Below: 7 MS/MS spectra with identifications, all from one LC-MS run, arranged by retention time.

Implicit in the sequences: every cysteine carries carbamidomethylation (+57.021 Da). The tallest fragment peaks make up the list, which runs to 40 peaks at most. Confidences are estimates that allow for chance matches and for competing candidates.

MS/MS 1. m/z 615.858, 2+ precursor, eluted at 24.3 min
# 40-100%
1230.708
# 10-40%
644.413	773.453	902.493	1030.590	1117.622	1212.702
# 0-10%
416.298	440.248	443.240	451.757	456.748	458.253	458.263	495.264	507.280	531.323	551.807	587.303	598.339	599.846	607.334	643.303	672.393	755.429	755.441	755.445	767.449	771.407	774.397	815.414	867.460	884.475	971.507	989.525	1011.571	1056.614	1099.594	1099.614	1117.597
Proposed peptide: ISKEELDRLK
Confidence in the match: near certain
Neutral mass: 1229.701 Da
Ions assigned:
y3: 416.30
b4-H2O: 440.25
y7-NH3(2+): 443.24
b4: 458.26
y8-NH3(2+): 507.28
y4: 531.32
b5: 587.30
y5: 644.41
y6-H2O: 755.44
y6: 773.45
b7: 815.41
y7: 902.49
b8: 971.51
y8: 1030.59
y9-H2O: 1099.61
y9: 1117.62
parent: 1230.71

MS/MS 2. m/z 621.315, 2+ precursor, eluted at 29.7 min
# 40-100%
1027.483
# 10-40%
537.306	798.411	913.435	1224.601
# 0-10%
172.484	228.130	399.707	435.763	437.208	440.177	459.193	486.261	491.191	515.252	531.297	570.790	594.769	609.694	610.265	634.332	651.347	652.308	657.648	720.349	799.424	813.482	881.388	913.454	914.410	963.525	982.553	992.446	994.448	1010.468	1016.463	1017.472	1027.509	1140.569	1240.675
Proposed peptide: TINDFNFKDK
Confidence in the match: near certain
Neutral mass: 1240.615 Da
Ions assigned:
y6(2+): 399.71
internal NDFN: 491.19
y4: 537.31
y9(2+): 570.79
y5: 651.35
y6: 798.41
y7: 913.44
y8-NH3: 1010.47
y8: 1027.48
y9: 1140.57

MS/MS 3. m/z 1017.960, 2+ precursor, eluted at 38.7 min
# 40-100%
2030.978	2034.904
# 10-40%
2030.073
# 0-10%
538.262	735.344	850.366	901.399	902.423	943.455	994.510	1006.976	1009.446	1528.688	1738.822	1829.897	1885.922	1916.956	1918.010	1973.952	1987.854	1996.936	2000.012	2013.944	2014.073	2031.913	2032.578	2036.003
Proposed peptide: VYEDASHVHFDYSFYR
Confidence in the match: very likely
Neutral mass: 2033.905 Da
Ions assigned:
y5: 735.34
y6: 850.37
b8: 901.40
parent-NH3(2+): 1009.45
y12: 1528.69
parent: 2034.90

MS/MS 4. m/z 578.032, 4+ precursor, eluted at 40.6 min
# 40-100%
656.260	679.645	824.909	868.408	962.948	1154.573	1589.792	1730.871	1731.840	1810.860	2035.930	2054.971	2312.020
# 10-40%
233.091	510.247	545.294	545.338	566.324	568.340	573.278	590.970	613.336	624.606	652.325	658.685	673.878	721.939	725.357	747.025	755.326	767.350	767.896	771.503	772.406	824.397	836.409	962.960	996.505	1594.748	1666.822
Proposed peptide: AAIENYGGFDKFKTDFSEAAK
Confidence in the match: very likely
Neutral mass: 2308.099 Da
Ions assigned:
y6: 652.33
y7: 767.35
y15(2+): 824.40
y8: 868.41
y17(2+): 962.96
y9: 996.51
y16: 1810.86
y18-H2O: 2035.93

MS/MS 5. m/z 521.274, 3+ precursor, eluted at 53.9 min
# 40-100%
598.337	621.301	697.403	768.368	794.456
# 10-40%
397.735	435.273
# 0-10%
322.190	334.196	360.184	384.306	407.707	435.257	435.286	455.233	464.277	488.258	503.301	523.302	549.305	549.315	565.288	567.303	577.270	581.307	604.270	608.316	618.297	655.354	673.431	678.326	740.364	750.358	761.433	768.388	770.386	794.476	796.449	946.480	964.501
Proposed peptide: RFTTDFPVYLFR
Confidence in the match: very likely
Neutral mass: 1560.800 Da
Ions assigned:
y2: 322.19
y6(2+): 397.74
y3: 435.27
b4-H2O: 488.26
y4-NH3: 581.31
y4: 598.34
b5-NH3: 604.27
b5: 621.30
y5: 697.40
b6-H2O: 750.36
b6: 768.37
y6: 794.46
b8-H2O: 946.48
b8: 964.50

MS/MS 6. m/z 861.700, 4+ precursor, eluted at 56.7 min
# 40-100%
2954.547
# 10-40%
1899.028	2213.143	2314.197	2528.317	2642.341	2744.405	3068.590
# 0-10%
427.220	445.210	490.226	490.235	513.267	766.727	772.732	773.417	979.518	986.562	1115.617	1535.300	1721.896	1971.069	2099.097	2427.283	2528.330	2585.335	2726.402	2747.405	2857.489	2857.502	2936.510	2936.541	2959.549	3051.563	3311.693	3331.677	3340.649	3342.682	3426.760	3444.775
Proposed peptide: LDFNPITDTLTNEAGEQIKLDEPKGFELPAK
Confidence in the match: very likely
Neutral mass: 3442.771 Da
Ions assigned:
internal PITD: 427.22
b4: 490.23
y9: 986.56
y10: 1115.62
y17: 1899.03
y19: 2099.10
y20: 2213.14
y21: 2314.20
y22: 2427.28
y23: 2528.33
y25-H2O: 2726.40
y25: 2744.41
y26: 2857.49
y27-H2O: 2936.51
y27: 2954.55
y28-NH3: 3051.56
y28: 3068.59

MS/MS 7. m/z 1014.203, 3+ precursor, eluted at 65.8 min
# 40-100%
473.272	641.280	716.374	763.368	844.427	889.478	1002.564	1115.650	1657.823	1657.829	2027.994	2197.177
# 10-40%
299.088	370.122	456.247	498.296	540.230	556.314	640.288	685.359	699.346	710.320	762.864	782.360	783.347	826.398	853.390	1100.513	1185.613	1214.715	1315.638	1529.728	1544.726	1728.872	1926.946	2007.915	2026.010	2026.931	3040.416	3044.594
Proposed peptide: LAGGGNFVQPLMADNNGGLVLLGM[+15.9949]VIQPTK
Confidence in the match: very likely
Neutral mass: 3039.587 Da
Ions assigned:
y4-NH3: 456.25
y4: 473.27
b8-NH3: 699.35
b8: 716.37
b9: 844.43
y8: 889.48
y9: 1002.56
y10: 1115.65
b12: 1185.61
y11: 1214.72
y21: 2197.18

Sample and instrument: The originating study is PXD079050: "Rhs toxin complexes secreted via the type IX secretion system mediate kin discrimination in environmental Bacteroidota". The sample was prepared from Chryseobacterium nematophagum. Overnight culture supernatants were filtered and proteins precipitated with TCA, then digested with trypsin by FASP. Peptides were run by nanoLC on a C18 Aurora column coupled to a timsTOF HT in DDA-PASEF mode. The peptides result from digestion with trypsin. The instrument was timsTOF HT.